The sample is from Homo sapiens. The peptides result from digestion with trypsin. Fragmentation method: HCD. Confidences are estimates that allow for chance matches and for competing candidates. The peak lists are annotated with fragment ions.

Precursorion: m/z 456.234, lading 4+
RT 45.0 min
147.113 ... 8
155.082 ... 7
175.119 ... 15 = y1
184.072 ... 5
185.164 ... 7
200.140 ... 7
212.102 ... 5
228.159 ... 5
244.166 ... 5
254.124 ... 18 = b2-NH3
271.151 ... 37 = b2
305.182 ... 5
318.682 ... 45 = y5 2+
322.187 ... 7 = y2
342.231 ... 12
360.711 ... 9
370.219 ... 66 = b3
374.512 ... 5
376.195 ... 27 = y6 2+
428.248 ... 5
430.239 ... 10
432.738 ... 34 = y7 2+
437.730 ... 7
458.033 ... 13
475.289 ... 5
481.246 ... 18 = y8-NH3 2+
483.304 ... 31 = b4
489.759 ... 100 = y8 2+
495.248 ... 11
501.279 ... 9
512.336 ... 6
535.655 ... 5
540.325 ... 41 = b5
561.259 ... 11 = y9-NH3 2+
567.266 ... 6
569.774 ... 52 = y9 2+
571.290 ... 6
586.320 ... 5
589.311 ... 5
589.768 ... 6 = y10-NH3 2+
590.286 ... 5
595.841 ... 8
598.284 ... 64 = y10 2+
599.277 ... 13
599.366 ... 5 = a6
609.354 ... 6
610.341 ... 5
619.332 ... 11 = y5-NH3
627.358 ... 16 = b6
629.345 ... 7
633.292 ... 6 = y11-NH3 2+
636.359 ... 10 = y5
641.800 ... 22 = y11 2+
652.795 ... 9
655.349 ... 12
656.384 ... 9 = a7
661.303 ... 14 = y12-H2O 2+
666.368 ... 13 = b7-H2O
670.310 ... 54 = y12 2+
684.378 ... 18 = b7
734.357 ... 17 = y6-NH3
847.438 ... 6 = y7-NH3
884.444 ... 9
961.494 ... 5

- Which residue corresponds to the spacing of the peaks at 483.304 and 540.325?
  A residue mass of 57.021, that of glycine (G), matches the observed gap of 57.021.

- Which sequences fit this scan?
  NRVIGSGC(cam)NLDSARFR
Assignment confidence: very strong

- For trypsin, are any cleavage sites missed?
  2: after R2 and R14.